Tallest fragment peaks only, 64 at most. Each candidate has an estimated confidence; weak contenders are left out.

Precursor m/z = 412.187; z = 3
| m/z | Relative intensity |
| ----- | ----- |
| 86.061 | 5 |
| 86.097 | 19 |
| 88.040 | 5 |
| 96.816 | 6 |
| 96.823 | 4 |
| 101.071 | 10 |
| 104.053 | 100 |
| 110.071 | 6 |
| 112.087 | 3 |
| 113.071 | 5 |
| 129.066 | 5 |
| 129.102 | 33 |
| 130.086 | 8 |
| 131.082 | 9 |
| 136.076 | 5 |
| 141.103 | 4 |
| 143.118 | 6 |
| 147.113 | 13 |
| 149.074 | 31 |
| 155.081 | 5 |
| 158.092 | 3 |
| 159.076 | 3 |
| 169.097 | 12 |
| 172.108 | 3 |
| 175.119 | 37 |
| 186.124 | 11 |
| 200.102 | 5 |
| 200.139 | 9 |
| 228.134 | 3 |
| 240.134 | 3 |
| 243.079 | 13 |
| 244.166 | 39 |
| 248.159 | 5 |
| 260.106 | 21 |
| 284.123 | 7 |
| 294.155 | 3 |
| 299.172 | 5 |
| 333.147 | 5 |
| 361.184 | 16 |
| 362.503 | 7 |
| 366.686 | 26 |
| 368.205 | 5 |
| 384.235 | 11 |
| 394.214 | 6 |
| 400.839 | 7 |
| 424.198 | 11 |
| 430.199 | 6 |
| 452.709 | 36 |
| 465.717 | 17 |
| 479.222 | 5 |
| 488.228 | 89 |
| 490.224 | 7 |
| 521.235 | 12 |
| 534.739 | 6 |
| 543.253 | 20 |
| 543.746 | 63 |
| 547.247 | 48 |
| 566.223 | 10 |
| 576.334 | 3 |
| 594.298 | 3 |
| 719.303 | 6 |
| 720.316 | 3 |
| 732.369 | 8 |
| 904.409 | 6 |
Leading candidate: MQAGDK[Carbamidomethyl]GEADR
Match confidence: 90%
PTMs: carbamidomethylation on K6; Elemental formula: C47H79N17O20S; Calculated monoisotopic mass: 1233.5408 Da; Share of listed intensity explained: 60%; Bonds covered: 8 of 10
Annotated peaks: y1 at 175.119, y3 at 361.184, y4 at 490.224, y5 at 547.247, y6 at 732.369, y6²⁺ at 366.686, y7²⁺ at 424.198, y8 at 904.409, y8²⁺ at 452.709, y9²⁺ at 488.228, b2 at 260.106, y1-NH3 at 158.092, y9-H2O²⁺ at 479.222, y10-H2O²⁺ at 543.253, y10-NH3²⁺ at 543.746, b2-NH3 at 243.079, int. AG at 129.066, int. QA-CO at 172.108, int. QA at 200.102, immonium D at 88.040, immonium Q at 101.071, immonium M at 104.053, immonium R-NH3 at 112.087

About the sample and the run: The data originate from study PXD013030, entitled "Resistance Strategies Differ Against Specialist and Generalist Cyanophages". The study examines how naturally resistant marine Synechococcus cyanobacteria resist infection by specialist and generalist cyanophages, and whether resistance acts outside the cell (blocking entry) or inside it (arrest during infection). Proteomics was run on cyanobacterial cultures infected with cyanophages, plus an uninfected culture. Protein digestion was performed with trypsin. Run on Q Exactive, fragmented with HCD.